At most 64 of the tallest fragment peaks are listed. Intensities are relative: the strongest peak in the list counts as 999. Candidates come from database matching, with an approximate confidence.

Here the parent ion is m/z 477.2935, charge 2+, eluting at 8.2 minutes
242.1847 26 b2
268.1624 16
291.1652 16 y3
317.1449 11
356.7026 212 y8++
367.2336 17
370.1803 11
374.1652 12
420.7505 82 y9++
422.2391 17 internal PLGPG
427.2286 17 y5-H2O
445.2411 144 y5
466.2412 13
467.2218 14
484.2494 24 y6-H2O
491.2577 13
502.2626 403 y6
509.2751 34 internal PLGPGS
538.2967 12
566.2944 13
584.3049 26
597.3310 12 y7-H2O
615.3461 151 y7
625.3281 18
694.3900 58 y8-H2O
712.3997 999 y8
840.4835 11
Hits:
- LKPLGPGSGK - almost certain, 99%
Theoretical neutral mass: 952.5706 Da
Bond coverage: 6 of 9
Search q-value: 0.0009
From protein: Cytochrome P450 4B1 (Cyp4b1, Q64462)
Position in protein: 502-511
Residues the ladder does not order: P6-G7, S8-K10

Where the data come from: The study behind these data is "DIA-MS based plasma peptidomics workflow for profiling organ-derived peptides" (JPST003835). Sample from Mus musculus. The peptides under study were measured in the absence of a protease digestion step. Run on timsTOF HT.